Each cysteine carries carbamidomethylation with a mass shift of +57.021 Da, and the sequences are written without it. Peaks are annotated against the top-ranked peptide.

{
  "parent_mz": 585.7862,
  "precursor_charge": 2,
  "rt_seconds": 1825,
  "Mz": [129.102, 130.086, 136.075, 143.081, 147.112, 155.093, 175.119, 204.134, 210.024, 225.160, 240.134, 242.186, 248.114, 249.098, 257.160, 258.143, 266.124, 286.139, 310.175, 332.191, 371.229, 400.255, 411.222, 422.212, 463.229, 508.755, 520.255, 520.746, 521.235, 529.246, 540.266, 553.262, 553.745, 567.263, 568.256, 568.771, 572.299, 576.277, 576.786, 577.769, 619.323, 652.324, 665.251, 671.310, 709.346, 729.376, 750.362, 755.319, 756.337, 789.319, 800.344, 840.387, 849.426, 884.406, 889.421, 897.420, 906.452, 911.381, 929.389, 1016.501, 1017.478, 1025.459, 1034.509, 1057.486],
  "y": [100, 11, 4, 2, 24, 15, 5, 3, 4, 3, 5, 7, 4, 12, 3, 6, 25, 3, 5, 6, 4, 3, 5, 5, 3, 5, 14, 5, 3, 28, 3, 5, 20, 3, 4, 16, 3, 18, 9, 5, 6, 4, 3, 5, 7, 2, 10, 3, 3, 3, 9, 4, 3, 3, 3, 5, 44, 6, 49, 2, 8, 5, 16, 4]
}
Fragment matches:
mz,ion
147.112,y1
310.175,y2
411.222,y3
540.266,y4
671.310,y5
800.344,y6
929.389,y7
1057.486,y8
529.246,y8(2+)
242.186,b2
371.229,b3
129.102,y1-18
130.086,y1-17
911.381,y7-18
225.160,b2-17
576.786,p-18(2+)
136.075,Imm-Y
Best candidate: LKEEMETYK
ID confidence: 99%
PTMs: none
Chemical formula: C51H83N11O18S
Calculated monoisotopic mass: 1169.5638 Da
Error: -5.1 ppm
Explained intensity: 45%
Cleavages seen: 8 of 8
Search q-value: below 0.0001
Order taken from the database: none

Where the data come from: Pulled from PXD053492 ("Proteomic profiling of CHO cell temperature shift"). The sample is from Cricetulus griseus. The sample: strain: CHO-K1 (monoclonal antibody producing); material: cells; medium: SFM-II; treatment: 37 °C (no shift). The protease here was trypsin. The instrument was Orbitrap Eclipse, and the fragmentation method was HCD.